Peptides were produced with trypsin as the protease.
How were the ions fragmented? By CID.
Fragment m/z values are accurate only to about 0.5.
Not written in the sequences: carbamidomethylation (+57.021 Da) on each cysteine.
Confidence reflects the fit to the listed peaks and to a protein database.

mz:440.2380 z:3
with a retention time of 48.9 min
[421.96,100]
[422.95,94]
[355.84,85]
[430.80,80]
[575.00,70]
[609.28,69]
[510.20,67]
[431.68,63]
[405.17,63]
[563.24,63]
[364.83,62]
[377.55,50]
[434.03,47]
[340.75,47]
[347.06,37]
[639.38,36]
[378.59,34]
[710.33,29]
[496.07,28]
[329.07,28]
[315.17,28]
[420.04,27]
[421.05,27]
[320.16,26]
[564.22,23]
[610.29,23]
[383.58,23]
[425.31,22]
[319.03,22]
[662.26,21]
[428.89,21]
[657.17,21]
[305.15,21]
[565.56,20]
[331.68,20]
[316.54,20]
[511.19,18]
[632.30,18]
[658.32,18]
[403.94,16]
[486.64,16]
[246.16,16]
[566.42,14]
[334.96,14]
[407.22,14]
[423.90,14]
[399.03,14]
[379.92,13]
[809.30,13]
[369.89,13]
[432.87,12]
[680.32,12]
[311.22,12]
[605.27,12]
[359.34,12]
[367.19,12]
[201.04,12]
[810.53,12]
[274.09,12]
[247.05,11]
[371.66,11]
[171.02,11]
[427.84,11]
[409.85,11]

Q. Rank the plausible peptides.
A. VAPEVIAEYTAR, probability 99%

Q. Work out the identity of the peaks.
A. 246.16 y2 +AR; 347.06 y3 +T; 510.20 y4 +Y; 639.38 y5 +E; 710.33 y6 +A; 355.84 y6^2+; 575.00 y10^2+; 171.02 b2 +VA; 496.07 b5 +PEV; 609.28 b6 +I; 305.15 b6^2+; 680.32 b7 +A; 340.75 b7^2+; 809.30 b8 +E; 405.17 b8^2+; 486.64 b9^2+ +Y; 511.19 y4 iso1